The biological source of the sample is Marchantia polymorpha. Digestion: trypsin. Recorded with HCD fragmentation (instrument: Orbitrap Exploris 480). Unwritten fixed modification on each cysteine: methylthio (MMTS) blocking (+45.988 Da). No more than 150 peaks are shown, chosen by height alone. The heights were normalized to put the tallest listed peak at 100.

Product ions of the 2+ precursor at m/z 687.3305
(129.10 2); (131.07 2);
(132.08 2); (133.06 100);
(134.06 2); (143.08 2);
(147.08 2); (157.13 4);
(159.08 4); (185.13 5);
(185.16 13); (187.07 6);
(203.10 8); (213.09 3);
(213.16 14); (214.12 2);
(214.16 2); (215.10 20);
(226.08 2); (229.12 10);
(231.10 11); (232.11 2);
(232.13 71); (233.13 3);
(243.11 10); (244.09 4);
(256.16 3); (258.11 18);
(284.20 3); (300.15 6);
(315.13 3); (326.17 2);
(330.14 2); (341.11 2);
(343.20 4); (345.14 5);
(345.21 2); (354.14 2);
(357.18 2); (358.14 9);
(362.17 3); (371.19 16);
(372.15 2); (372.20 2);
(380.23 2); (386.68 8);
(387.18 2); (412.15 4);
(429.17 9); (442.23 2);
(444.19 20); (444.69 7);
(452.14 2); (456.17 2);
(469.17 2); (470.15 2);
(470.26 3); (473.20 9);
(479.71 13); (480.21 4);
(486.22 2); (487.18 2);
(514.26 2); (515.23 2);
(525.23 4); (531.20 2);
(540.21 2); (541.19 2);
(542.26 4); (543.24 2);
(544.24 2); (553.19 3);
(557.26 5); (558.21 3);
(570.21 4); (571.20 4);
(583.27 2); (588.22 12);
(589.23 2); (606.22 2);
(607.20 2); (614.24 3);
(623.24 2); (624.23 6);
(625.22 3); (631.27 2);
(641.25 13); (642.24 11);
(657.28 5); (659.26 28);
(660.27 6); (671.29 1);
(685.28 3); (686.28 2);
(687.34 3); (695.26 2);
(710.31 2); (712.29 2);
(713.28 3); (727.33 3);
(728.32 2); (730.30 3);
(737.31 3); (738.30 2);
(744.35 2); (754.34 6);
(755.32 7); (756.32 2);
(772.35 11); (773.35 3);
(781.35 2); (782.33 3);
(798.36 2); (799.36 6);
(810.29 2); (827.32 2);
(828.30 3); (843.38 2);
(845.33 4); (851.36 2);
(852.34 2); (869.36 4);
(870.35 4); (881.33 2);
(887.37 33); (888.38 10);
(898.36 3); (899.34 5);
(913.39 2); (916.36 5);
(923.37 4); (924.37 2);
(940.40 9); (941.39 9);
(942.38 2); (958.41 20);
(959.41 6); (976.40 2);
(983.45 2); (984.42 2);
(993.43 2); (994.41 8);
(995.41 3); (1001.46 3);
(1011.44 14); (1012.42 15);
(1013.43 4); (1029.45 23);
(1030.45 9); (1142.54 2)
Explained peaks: 133.06 [y1 +N]; 232.13 [y2 +V]; 345.21 [y3 +I]; 231.10 [b2 +TE]; 345.14 [b3 +N]; 473.20 [b4 +Q]; 588.22 [b5 +D]; 659.26 [b6 +A]; 772.35 [b7 +I]; 887.37 [b8 +D]; 958.41 [b9 +A]; 1029.45 [b10 +A]; 1142.54 [b11 +I]; 214.12 [y2-H2O]; 215.10 [y2-NH3]; 470.26 [y5-NH3]; 213.09 [b2-H2O]; 456.17 [b4-NH3]; 570.21 [b5-H2O]; 571.20 [b5-NH3]; 641.25 [b6-H2O]; 642.24 [b6-NH3]; 754.34 [b7-H2O]; 755.32 [b7-NH3]; 869.36 [b8-H2O]; 870.35 [b8-NH3]; 940.40 [b9-H2O]; 941.39 [b9-NH3]; 1011.44 [b10-H2O]; 1012.42 [b10-NH3]; 203.10 [a2]; 631.27 [a6]; 744.35 [a7]; 1001.46 [a10]; 143.08 [internal AA]; 157.13 [internal AI-CO]; 159.08 [internal DA-CO]; 185.13 [internal AI]; 185.16 [internal IV-CO]; 187.07 [internal DA]; 213.16 [internal IV]; 226.08 [internal EN-H2O]; 229.12 [internal ID]; 243.11 [internal NQ]; 244.09 [internal EN]; 256.16 [internal AAI]; 258.11 [internal DAA]; 284.20 [internal AIV]; 300.15 [internal DAI]; 315.13 [internal QDA]; 354.14 [internal ENQ-H2O]; 358.14 [internal NQD]; 371.19 [internal AIDA]; 372.15 [internal ENQ]; 429.17 [internal NQDA]; 487.18 [internal ENQD]; 134.06 [y1 iso1]; 214.16 [internal IV iso1]; 233.13 [y2 iso1]; 372.20 [internal AIDA iso1]; 589.23 [b5 iso1]; 660.27 [b6 iso1]; 756.32 [b7-NH3 iso1]; 773.35 [b7 iso1]; 888.38 [b8 iso1]; 942.38 [b9-NH3 iso1]; 959.41 [b9 iso1]; 1013.43 [b10-NH3 iso1]; 1030.45 [b10 iso1]
Best hit: TENQDAIDAAIVN - near certain
Formula: C56H92N16O24
Precursor error: -0.4 ppm
Explained intensity: 73%
Bond coverage: 11 of 12
Measured neutral mass: 1372.646 Da
Peptide ends: one end was not made by the enzyme